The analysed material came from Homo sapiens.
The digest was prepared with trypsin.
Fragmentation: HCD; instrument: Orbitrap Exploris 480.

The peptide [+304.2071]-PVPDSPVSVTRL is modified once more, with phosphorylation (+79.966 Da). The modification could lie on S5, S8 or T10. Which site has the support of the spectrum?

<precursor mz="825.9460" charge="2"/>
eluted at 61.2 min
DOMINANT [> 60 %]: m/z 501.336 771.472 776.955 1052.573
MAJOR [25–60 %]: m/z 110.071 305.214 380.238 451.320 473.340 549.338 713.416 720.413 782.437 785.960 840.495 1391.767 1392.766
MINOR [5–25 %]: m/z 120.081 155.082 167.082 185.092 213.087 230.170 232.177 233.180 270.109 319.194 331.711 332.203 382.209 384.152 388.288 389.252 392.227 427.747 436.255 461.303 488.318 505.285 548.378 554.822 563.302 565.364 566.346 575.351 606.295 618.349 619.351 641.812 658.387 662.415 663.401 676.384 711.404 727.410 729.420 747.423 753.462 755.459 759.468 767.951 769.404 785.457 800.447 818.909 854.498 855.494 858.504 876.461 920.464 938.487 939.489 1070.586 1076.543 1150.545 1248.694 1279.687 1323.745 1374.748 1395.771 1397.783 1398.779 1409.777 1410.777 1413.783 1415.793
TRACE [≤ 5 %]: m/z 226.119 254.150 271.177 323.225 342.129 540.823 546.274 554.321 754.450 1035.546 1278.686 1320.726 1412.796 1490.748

With the modification on S5 there is a fit to y5 at 575.351, y7 at 771.472 and b7 at 1076.543; with it on S8 there is not. The fragment evidence, y5 at 575.351, y7 at 771.472 and b7 at 1076.543, agrees with S5 but not with T10. S5 is the site: [+304.2071]-PVPDS[+79.9663]PVSVTRL.

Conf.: very strong
Ions assigned: 271.177 is y2-NH3, 305.214 is intact tag, 389.252 is y3, 473.340 is a2, 488.318 is y4, 501.336 is b2, 575.351 is y5, 711.404 is b11-H3PO4++, 713.416 is b4, 753.462 is y7-H2O, 754.450 is y7-NH3, 771.472 is y7, 776.955 is parent-H3PO4++, 782.437 is b5-H3PO4, 840.495 is y8-H3PO4, 920.464 is y8-H2O, 1052.573 is y10-H3PO4, 1076.543 is b7, 1150.545 is y10